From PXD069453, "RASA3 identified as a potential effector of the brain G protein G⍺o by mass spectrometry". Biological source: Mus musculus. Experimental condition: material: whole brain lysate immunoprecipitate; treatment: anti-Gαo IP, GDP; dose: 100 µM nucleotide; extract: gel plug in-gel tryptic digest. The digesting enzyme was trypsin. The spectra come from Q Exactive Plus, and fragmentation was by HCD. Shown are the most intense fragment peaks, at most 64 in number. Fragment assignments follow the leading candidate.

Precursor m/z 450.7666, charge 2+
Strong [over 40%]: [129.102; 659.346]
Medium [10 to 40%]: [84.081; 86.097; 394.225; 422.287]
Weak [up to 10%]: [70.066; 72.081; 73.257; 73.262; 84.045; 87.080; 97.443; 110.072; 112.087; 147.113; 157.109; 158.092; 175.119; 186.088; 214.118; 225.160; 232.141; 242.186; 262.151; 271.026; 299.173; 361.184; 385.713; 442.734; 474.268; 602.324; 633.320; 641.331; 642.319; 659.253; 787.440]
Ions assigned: 84.05 -> immonium E-18, 84.08 -> immonium K-17, 86.10 -> immonium L/I, 112.09 -> immonium R-17, 157.11 -> y1-18, 158.09 -> y1-17, 175.12 -> y1, 186.09 -> int(GQ), 225.16 -> b2-17, 232.14 -> y2, 242.19 -> b2, 299.17 -> int(GQL), 361.18 -> y3, 385.71 -> y7-17^2, 394.23 -> y7^2, 474.27 -> y4, 602.32 -> y5, 641.33 -> y6-18, 642.32 -> y6-17, 659.35 -> y6, 787.44 -> y7
Assignment: LKGQLEGR, probability 0.99
PTMs: none
Formula: C38H69N13O12
Theoretical neutral mass: 899.5189 Da
Precursor error: -0.2 ppm
Explained intensity: 54%
Backbone bonds with an ion: 7 of 7
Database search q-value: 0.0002
Residues whose order the peaks leave open: none